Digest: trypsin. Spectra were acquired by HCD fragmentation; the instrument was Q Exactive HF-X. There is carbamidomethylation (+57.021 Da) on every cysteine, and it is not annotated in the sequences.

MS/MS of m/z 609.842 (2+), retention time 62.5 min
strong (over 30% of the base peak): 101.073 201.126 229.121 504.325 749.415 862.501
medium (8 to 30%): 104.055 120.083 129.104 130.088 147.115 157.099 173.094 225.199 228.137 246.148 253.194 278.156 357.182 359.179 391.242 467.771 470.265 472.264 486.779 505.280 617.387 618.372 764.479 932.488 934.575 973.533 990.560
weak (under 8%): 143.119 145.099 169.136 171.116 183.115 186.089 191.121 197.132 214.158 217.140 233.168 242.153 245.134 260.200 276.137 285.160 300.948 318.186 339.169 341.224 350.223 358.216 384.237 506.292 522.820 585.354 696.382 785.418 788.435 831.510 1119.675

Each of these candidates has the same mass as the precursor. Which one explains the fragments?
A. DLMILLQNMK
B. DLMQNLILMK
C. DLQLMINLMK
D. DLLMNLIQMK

C. The matched b and y ions number 4 for A, 6 for B, 10 for C and 4 for D.

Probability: 99%
Assignments:
147.115  y1 +K
278.156  y2 +M
391.242  y3 +L
618.372  y5 +IN
749.415  y6 +M
862.501  y7 +L
990.560  y8 +Q
229.121  b2 +DL
357.182  b3 +Q
470.265  b4 +L
129.104  y1-18
130.088  y1-17
973.533  y8-17
339.169  b3-18
696.382  b6-18
201.126  a2
214.158  int(LQ-28)
217.140  int(LM-28)
228.137  int(IN)
242.153  int(LQ)
245.134  int(LM)
341.224  int(INL)
359.179  int(MIN)
472.264  int(LMIN)
101.073  Q immonium
104.055  M immonium